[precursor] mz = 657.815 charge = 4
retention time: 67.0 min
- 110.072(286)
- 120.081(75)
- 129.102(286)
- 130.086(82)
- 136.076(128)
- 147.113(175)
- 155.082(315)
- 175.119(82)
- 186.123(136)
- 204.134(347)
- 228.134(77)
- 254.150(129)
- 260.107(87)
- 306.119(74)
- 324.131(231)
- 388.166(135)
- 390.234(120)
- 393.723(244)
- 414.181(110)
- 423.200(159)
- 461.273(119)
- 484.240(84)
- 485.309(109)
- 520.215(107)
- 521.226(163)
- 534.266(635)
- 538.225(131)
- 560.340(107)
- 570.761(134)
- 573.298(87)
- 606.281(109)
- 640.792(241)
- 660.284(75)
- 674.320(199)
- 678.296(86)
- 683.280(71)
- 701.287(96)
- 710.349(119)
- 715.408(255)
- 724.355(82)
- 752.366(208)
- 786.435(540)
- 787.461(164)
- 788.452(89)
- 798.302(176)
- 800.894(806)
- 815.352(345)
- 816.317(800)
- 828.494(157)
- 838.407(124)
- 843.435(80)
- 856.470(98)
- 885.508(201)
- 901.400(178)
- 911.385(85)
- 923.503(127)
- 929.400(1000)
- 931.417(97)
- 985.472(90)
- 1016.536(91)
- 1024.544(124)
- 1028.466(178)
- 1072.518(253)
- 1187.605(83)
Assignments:
929.40: b8
800.89: y15 2+
816.32: b7
534.27: y15 3+
786.44: y8
204.13: y2
155.08: internal PG
110.07: H immonium
129.10: y1-H2O
393.72: y8 2+
324.13: b3
752.37: y14 2+
674.32: y12 2+
1028.47: b9
901.40: a8
798.30: b7-H2O
147.11: y1
423.20: b4
186.12: y2-H2O
538.23: b5
254.15: internal VPG
136.08: Y immonium
923.50: y9
1024.54: y10
390.23: y4
461.27: y5
414.18: internal PGVC(cam)
520.22: b5-H2O
560.34: y6
701.29: b6
260.11: internal VC(cam)
678.30: internal PGVC(cam)YT
911.39: b8-H2O
484.24: internal PEVAS
1187.61: y11
130.09: y1-NH3
306.12: b3-H2O
683.28: b6-H2O
Top hit: EGHVDYDLVPGVC(cam)YTHPEVASVGK
Reliability: almost certain, 99%
Modifications: carbamidomethylation on C13
Chemical formula: C116H174N30O38S
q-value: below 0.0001
Measured neutral mass: 2627.231 Da
Order not shown by the fragments: E1-H3, G11-V12, P17-E18, S21-V22

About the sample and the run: Species of origin: Solanum lycopersicum. Proteolysis was carried out with trypsin. The measurements were made on Q Exactive.